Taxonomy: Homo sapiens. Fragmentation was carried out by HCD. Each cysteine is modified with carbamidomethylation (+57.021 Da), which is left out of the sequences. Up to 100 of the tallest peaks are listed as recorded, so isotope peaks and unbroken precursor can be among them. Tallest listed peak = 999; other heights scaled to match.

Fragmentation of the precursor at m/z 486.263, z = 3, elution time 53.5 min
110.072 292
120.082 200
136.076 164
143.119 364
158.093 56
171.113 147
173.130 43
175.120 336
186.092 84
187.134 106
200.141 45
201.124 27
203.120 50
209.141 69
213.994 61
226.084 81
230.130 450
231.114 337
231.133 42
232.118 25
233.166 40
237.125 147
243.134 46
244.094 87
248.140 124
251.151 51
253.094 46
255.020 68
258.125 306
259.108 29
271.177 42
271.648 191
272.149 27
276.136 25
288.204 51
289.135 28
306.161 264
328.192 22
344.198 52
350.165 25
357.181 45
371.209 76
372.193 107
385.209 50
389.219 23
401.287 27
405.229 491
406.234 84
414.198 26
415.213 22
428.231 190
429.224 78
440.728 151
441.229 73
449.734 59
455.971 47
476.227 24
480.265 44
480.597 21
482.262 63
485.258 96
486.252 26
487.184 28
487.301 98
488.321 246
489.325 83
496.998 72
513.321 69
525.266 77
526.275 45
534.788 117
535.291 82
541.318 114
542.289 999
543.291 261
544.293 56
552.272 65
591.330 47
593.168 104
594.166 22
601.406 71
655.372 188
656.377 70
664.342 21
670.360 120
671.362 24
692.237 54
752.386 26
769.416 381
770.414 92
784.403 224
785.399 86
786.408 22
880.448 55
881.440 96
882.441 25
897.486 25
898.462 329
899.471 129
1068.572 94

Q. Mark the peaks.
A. 175.120 [y1 +R], 306.161 [y2 +M], 405.229 [y3 +V], 203.120 [y3^2], 542.289 [y4 +H], 271.648 [y4^2], 655.372 [y5 +I], 328.192 [y5^2], 769.416 [y6 +N], 385.209 [y6^2], 898.462 [y7 +E], 449.734 [y7^2], 1068.572 [y9 +GI], 534.788 [y9^2], 591.330 [y10^2 +I], 276.136 [b2 +QF], 389.219 [b3 +I], 158.093 [y1-NH3], 289.135 [y2-NH3], 525.266 [y4-NH3], 752.386 [y6-NH3], 880.448 [y7-H2O], 881.440 [y7-NH3], 440.728 [y7-H2O^2], 526.275 [y9-NH3^2], 258.125 [b2-H2O], 259.108 [b2-NH3], 371.209 [b3-H2O], 372.193 [b3-NH3], 428.231 [b4-H2O], 541.318 [b5-H2O], 670.360 [b6-H2O], 784.403 [b7-H2O], 897.486 [b8-H2O], 248.140 [a2], 480.265 [prec-H2O^3], 143.119 [int. IG-CO], 171.113 [int. IG], 226.084 [int. EN-H2O], 243.134 [int. IE], 244.094 [int. EN], 251.151 [int. IH], 357.181 [int. IEN], 414.198 [int. GIEN], 110.072 [imm. H], 120.082 [imm. F], 272.149 [y4^2 isotope], 406.234 [y3 isotope], 441.229 [y7-H2O^2 isotope], 480.597 [prec-H2O^3 isotope], 535.291 [y9^2 isotope], 543.291 [y4 isotope], 544.293 [y4 2nd isotope], 656.377 [y5 isotope], 671.362 [b6-H2O isotope], 770.414 [y6 isotope], 882.441 [y7-NH3 isotope], 899.471 [y7 isotope]

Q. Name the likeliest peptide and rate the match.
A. QFIGIENIHVMR
Assignment confidence: 0.99

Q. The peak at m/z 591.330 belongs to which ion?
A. The ion y10^2 gives the peak at m/z 591.330; it corresponds to the last 10 residues (IGIENIHVMR), charge 2+.

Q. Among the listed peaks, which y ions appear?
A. y1, y2, y3, y4, y5, y6, y7, y9 and y10.

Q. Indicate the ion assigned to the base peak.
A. m/z 542.289 is assigned as y4, that is, the last 4 residues (HVMR), charge 1+.

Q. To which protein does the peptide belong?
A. Phosphatidylinositol-3-phosphate phosphatase MTMR7 (MTMR7, Q9Y216), residues 269 to 280.